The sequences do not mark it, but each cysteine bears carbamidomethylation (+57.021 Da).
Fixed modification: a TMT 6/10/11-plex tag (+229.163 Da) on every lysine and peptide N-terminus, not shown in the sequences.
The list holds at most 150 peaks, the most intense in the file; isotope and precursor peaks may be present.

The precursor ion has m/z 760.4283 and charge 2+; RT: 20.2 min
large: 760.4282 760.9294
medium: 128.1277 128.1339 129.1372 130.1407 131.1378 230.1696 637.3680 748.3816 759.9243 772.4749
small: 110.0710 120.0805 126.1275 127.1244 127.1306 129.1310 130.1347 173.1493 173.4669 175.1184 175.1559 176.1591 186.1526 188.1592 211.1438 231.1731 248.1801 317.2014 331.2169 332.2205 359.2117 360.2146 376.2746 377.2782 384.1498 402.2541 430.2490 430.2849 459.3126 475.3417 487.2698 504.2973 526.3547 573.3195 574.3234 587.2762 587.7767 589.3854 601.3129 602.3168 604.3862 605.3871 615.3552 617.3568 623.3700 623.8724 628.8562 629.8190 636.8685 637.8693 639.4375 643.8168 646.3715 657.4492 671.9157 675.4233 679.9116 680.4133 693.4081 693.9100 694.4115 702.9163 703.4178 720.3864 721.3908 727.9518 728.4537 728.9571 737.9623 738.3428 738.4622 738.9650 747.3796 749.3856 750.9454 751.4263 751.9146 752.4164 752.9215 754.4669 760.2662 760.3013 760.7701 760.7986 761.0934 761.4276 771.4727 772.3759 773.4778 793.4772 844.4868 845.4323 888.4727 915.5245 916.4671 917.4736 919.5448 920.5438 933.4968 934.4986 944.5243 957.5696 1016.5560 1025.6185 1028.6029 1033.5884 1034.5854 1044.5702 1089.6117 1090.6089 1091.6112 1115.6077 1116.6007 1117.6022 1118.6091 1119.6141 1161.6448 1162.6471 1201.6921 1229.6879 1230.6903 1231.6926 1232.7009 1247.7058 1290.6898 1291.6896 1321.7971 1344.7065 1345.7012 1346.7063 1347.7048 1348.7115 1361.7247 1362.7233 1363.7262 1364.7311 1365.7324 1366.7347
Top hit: EAGNFPAKLD [confident, 99%]
Molecular formula: C63[13C]8H112N14[15N]2O20
Monoisotopic mass: 1518.8448 Da
Precursor error: -1.8 ppm
Intensity explained: 78%
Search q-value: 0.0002
From protein: Cytochrome c oxidase subunit (CTHT_0002630, G0RZE0)
Position in protein: 75-84
Precursor neutral mass: 1518.842 Da
Marked peaks: 604.3862 y_3 | 675.4233 y_4 | 772.4749 y_5 | 919.5448 y_6 | 1033.5884 y_7 | 1090.6089 y_8 | 1161.6448 y_9 | 359.2117 b_1 | 430.2490 b_2 | 487.2698 b_3 | 601.3129 b_4 | 748.3816 b_5 | 845.4323 b_6 | 916.4671 b_7 | 637.3680 b_8^2+ | 693.9100 b_9^2+ | 754.4669 y_5-H2O | 1016.5560 y_7-NH3 | 628.8562 b_8-NH3^2+ | 331.2169 a_1 | 402.2541 a_2 | 573.3195 a_4 | 720.3864 a_5 | 888.4727 a_7 | 751.4263 precursor-H2O^2+ | 751.9146 precursor-NH3^2+ | 760.4282 precursor^2+ | 526.3547 int. PAK | 639.4375 int. PAKL | 120.0805 F immonium | 230.1696 whole tag | 126.1275 reporter ion | 127.1244 reporter ion | 127.1306 reporter ion | 128.1277 reporter ion | 128.1339 reporter ion | 129.1310 reporter ion | 129.1372 reporter ion | 130.1347 reporter ion | 130.1407 reporter ion | 131.1378 reporter ion | 231.1731 whole tag isotope | 332.2205 a_1 isotope | 360.2146 b_1 isotope | 574.3234 a_4 isotope | 602.3168 b_4 isotope | 605.3871 y_3 isotope | 637.8693 b_8^2+ isotope | 694.4115 b_9^2+ isotope | 721.3908 a_5 isotope | 749.3856 b_5 isotope | 752.4164 precursor-NH3^2+ isotope | 752.9215 precursor-NH3^2+ 2nd isotope | 760.9294 precursor^2+ isotope | 761.4276 precursor^2+ 2nd isotope | 773.4778 y_5 isotope | 917.4736 b_7 isotope | 920.5438 y_6 isotope | 1034.5854 y_7 isotope | 1091.6112 y_8 isotope | 1162.6471 y_9 isotope

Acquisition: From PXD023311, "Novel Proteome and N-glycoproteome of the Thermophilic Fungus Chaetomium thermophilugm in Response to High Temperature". Origin (species): Thermochaetoides thermophila. Recorded for this sample: strain: CGMCC 3.17990; material: mycelium; medium: CCM medium; time: 3 days growth; temperature: 30, 50 and 55 °C mixed in one TMT set; fraction: 14. Cleaved with trypsin. Tandem mass spectra were obtained on Q Exactive Plus by means of HCD fragmentation.